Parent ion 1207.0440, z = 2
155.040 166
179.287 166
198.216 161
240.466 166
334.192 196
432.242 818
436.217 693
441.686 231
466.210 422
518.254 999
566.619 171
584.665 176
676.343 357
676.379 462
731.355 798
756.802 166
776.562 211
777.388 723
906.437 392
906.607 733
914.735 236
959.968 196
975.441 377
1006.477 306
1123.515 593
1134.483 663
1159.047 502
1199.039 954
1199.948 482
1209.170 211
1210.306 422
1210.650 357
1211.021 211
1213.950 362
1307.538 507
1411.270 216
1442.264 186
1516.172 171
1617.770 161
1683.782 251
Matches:
- VKAS(+79.97)PITNDGEDEFVPSDGLDK (0.90)
Modifications: phosphorylation on S4
Elemental formula: C100H158N25O42P
Calculated mass: 2412.0734 Da
Bonds covered: 7 of 21
Protein: DNA topoisomerase 2-beta (TOP2B, Q02880)
Protein positions: 1397-1418
Neutral mass: 2412.073 Da
Matched peaks: y4 = 432.242, b4 = 466.210, b6 = 676.343, y7 = 731.355, b7 = 777.388, b9 = 1006.477, b12 = 1307.538

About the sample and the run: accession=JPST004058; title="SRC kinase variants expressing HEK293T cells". The biological source of the sample is Homo sapiens. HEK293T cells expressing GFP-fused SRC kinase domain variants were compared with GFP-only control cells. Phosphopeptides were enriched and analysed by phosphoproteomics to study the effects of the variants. Sample details: strain: HEK293T; material: cell lysate; extract: TiO2 phosphopeptide enrichment; genotype: GFP only (control). Proteolysis: trypsin.